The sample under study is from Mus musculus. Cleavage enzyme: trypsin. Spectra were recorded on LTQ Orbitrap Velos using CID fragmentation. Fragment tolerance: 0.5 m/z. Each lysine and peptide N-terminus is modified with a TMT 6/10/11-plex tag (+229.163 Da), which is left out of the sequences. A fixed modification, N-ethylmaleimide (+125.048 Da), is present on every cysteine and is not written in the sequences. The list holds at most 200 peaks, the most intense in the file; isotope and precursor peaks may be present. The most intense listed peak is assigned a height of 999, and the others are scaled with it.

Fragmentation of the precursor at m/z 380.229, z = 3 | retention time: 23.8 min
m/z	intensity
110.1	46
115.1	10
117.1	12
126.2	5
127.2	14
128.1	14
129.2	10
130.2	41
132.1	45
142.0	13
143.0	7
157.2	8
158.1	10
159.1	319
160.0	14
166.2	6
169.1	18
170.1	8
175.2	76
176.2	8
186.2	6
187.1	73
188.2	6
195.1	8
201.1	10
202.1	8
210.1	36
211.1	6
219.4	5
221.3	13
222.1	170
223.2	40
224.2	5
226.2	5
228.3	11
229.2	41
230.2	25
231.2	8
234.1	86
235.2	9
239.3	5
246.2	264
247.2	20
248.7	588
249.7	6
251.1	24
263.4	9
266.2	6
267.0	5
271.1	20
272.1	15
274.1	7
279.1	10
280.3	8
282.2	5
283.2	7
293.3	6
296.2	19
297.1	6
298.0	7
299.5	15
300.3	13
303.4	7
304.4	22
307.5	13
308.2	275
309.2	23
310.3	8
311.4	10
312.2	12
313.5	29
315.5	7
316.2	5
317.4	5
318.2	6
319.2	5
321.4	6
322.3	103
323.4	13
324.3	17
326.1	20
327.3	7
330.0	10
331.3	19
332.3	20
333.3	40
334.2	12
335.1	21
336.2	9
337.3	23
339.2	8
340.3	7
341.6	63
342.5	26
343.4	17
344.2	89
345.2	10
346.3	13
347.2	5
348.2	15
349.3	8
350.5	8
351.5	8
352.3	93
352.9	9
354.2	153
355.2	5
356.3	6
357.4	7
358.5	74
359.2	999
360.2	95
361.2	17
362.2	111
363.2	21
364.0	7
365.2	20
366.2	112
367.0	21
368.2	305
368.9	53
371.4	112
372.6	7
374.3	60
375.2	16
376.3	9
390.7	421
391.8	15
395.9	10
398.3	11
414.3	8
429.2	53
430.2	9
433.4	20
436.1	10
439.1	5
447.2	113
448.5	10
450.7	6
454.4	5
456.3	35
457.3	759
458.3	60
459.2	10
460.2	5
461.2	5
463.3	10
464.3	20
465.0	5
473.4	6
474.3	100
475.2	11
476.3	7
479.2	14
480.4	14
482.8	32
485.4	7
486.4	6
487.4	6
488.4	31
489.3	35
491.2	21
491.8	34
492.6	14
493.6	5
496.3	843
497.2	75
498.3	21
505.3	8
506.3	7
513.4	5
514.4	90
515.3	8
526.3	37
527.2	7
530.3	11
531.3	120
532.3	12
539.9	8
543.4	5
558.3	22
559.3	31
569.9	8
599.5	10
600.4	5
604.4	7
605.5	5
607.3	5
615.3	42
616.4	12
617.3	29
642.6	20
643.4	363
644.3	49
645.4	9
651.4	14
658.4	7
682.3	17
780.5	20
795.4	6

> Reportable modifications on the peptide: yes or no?
No modifications to list.

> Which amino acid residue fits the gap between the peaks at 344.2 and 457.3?
gap=113.1; residue=leucine or isoleucine (L/I); residue mass=113.1

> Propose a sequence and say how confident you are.
NLWHIAR
Estimated confidence: 0.99
Other contenders: none close

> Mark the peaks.
* 110.1 = immonium H
* 159.1 = immonium W
* 175.2 = y(1)
* 246.2 = y(2)
* 248.7 = y(4) 2+
* 322.3 = b(3) 2+
* 344.2 = b(1)
* 359.2 = y(3)
* 360.2 = y(3) 13C
* 390.7 = b(4) 2+
* 447.2 = b(5) 2+
* 457.3 = b(2)
* 458.3 = b(2) 13C
* 482.8 = b(6) 2+
* 496.3 = y(4)
* 497.2 = y(4) 13C
* 643.4 = b(3)
* 644.3 = b(3) 13C

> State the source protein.
Interleukin-17 receptor C (Il17rc, Q8K4C2), residues 295 to 301.